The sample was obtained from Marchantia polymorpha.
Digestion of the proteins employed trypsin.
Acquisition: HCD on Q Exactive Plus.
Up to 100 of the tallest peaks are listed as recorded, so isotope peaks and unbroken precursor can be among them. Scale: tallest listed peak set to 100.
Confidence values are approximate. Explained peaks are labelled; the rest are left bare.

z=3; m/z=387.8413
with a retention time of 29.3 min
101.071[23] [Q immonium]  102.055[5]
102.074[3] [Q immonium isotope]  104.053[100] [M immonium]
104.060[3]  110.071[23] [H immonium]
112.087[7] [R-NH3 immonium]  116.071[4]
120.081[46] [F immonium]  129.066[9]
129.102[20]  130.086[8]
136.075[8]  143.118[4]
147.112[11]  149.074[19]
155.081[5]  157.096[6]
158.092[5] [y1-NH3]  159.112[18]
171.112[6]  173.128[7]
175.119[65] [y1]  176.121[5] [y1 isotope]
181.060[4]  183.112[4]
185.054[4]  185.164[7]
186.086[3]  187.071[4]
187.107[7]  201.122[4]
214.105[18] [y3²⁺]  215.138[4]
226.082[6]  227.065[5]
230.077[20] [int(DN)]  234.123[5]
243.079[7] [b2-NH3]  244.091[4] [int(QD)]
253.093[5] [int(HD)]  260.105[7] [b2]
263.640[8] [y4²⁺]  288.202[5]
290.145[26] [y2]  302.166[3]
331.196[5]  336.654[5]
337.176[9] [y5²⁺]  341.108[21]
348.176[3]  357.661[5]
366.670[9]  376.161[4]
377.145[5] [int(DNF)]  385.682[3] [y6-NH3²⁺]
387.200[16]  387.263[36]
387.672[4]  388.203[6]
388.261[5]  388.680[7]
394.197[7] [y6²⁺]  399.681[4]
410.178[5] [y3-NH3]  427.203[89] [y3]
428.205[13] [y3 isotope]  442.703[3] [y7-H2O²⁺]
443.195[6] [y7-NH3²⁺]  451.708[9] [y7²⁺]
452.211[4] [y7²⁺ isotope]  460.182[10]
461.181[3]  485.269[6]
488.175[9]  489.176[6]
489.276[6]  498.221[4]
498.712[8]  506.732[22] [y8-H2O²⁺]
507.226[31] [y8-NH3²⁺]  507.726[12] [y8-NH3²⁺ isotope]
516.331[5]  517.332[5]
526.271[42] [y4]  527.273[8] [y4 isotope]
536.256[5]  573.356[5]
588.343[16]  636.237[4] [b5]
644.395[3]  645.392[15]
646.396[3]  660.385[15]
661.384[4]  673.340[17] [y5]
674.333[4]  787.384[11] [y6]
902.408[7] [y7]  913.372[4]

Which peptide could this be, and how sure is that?
MQDNFVHDR - 0.99

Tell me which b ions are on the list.
b2 and b5.

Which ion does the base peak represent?
m/z 104.053 corresponds to M immonium, i.e. the immonium ion of methionine.

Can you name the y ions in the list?
y1, y2, y3, y4, y5, y6 and y7.

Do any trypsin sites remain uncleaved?
Missed sites: 0.